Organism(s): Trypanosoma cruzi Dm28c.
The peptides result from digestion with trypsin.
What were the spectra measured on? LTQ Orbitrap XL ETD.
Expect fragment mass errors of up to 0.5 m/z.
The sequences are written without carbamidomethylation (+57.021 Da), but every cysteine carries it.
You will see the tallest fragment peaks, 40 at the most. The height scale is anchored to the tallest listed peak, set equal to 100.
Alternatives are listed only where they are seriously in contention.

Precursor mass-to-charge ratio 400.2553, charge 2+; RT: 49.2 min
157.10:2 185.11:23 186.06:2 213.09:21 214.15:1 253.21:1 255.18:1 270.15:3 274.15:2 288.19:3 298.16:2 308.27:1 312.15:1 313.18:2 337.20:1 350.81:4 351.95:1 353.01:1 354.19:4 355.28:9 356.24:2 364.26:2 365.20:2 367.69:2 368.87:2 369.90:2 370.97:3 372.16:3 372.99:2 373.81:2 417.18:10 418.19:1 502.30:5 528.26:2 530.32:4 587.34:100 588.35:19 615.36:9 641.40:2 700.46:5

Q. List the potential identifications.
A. VLGIELR
Conf.: 99%

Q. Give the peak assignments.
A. 157.10 (y(1)-H2O), 185.11 (a(2)), 213.09 (b(2)), 288.19 (y(2)), 350.81 (y(6)(2+)), 355.28 (a(4)), 417.18 (y(3)), 418.19 (y(3) iso1), 530.32 (y(4)), 587.34 (y(5)), 588.35 (y(5) iso1), 700.46 (y(6))

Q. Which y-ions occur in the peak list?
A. y2, y3, y4, y5 and y6.